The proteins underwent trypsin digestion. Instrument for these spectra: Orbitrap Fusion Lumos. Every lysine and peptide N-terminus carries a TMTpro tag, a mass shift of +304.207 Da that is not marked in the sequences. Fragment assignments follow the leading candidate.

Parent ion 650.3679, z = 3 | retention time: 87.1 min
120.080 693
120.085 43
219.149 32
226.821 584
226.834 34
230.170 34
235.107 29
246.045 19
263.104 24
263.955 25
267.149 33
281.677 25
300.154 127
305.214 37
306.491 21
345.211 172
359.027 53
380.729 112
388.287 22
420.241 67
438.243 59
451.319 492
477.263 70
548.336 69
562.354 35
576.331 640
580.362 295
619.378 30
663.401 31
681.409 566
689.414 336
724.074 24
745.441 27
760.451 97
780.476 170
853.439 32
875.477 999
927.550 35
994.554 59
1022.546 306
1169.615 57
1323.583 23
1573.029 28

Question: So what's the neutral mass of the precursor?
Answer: First m/z − 1.00728, then × 3: 1948.082 Da.

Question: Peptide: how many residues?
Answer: 12 residues.

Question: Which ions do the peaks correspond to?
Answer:
- immonium F, 120.08
- internal-DF-CO, 235.11
- internal-DF, 263.10
- y_2-H2O^2+, 281.68
- internal-IAD, 300.15
- intact tag, 305.21
- b_1, 420.24
- y_1, 451.32
- b_2, 477.26
- a_3, 548.34
- y_2-H2O, 562.35
- b_3, 576.33
- y_2, 580.36
- y_3-H2O, 663.40
- y_3, 681.41
- b_4, 689.41
- b_5, 760.45
- y_4, 780.48
- b_6, 875.48
- y_5, 927.55
- a_7, 994.55
- b_7, 1022.55
- b_8, 1169.62

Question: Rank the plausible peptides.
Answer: DGVIADFFVTEK
Probability: 0.99

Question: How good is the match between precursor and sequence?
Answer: Calculated m/z 650.3674 implies an error of +0.8 ppm.

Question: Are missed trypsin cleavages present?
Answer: None.

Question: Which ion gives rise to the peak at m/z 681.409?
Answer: The peak at m/z 681.409 belongs to y_3, i.e. the last 3 residues (TEK), charge 1+.